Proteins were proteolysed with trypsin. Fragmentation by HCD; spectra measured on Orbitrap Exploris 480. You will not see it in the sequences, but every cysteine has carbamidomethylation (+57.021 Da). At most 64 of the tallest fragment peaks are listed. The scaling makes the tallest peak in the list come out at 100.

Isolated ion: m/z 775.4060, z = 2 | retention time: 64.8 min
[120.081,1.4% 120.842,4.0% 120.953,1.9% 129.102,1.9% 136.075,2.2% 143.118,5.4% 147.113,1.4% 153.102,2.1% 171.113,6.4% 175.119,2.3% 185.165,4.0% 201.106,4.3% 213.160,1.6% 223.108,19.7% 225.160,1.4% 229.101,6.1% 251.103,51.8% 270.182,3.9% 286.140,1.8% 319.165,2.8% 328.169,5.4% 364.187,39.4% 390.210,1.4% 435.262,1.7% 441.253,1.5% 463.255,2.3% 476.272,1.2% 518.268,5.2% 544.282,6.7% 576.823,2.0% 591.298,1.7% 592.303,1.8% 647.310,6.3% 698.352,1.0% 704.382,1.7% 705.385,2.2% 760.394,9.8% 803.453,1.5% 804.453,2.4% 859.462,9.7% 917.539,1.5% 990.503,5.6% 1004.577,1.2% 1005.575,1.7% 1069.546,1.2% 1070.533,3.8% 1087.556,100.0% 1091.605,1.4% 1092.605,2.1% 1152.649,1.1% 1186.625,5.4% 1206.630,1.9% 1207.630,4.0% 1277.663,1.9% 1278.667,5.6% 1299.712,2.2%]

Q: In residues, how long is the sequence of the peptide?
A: 13 amino acid residues.

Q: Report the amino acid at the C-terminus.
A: The residue is arginine (R).

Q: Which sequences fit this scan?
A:
1. SYLVPMVIEQTNR - 99%

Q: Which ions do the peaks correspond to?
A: 1087.56 is y9, 251.10 is b2, 364.19 is b3, 223.11 is a2, 760.39 is y6, 859.46 is y7, 544.28 is y9^2, 647.31 is y5, 229.10 is internal PM, 990.50 is y8, 1186.63 is y10, 328.17 is internal VPM, 518.27 is y4, 201.11 is internal PM-CO, 185.17 is internal LV-CO, 1070.53 is y9-NH3, 175.12 is y1, 463.26 is b4, 136.08 is imm Y, 1299.71 is y11, 435.26 is a4, 213.16 is internal LV, 441.25 is internal LVPM, 390.21 is y3, 1069.55 is y9-H2O, 698.35 is internal PMVIEQ

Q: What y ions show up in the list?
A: y1, y3, y4, y5, y6, y7, y8, y9, y10 and y11.

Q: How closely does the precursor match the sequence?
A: That is an error of +0.3 ppm, since the calculated m/z is 775.4058.

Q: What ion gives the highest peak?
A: The m/z 1087.556 peak is y9, meaning the last 9 residues (PMVIEQTNR), charge 1+.

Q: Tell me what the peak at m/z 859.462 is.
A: The peak at m/z 859.462 belongs to y7, i.e. the last 7 residues (VIEQTNR), charge 1+.